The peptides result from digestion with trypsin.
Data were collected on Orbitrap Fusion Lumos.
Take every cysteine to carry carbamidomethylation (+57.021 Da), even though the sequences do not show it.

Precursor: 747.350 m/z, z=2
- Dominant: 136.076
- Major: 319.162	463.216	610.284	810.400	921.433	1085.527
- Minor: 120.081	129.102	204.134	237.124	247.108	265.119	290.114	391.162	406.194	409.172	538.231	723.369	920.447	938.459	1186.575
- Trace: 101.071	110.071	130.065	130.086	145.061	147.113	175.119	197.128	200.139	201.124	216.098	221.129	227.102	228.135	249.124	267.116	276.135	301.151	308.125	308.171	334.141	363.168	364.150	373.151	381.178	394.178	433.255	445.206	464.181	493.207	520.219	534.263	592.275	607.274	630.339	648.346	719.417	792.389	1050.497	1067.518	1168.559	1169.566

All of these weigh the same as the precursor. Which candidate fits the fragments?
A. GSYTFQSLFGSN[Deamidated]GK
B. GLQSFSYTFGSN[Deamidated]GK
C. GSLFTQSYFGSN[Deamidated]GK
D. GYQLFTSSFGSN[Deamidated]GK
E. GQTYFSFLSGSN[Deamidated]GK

The answer is A, GSYTFQSLFGSN[Deamidated]GK.

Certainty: 99%
Assignments:
imm. Y	136.076
y8+	810.400
y5+	463.216
y6+	610.284
y10+	1085.527
y9-NH3+	921.433
y3+	319.162
y11+	1186.575
b3-H2O+	290.114
y9+	938.459
imm. F	120.081
y7+	723.369
b4-H2O+	391.162
b4+	409.172
y1-H2O+	129.102
y2+	204.134
y4+	406.194
YT-CO internal	237.124
YT internal	265.119
YT-H2O internal	247.108
y9-H2O+	920.447
b5-H2O+	538.231
y1+	147.113
FQS internal	363.168
TF-CO internal	221.129
y5-H2O+	445.206
FQ internal	276.135
TF internal	249.124
y8-H2O+	792.389
y6-H2O+	592.275
y10-H2O+	1067.518
b3+	308.125
SL internal	201.124
y11-H2O+ iso1	1169.566
y11-H2O+	1168.559
y3-H2O+	301.151
y1-NH3+	130.086
QS internal	216.098
y10-H2O++	534.263
imm. Q	101.071
b2+	145.061
a4+	381.178